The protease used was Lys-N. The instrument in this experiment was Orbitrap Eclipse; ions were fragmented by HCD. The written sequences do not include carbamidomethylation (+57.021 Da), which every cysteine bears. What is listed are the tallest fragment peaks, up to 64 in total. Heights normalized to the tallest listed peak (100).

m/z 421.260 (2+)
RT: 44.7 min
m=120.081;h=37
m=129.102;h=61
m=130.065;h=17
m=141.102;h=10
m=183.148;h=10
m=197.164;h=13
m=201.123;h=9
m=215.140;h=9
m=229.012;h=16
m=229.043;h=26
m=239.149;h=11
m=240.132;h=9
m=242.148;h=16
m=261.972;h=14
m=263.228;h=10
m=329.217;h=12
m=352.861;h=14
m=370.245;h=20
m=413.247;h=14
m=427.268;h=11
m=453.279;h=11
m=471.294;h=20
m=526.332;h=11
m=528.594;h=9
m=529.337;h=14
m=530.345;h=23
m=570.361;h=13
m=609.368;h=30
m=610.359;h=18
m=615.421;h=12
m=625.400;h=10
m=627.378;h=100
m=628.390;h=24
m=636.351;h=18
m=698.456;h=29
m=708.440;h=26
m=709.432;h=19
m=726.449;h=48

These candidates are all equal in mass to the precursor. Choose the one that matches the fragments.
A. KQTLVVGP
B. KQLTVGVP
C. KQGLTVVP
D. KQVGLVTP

KQLTVGVP, candidate B.

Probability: 99%
Peak annotations: y2 = 215.14 | b3 = 370.25 | b4 = 471.29 | b5 = 570.36 | b6 = 627.38 | b7 = 726.45 | b2-H2O = 239.15 | b2-NH3 = 240.13 | b4-H2O = 453.28 | b6-H2O = 609.37 | b6-NH3 = 610.36 | b7-H2O = 708.44 | b7-NH3 = 709.43 | a7 = 698.46 | int. TV = 201.12 | int. QL = 242.15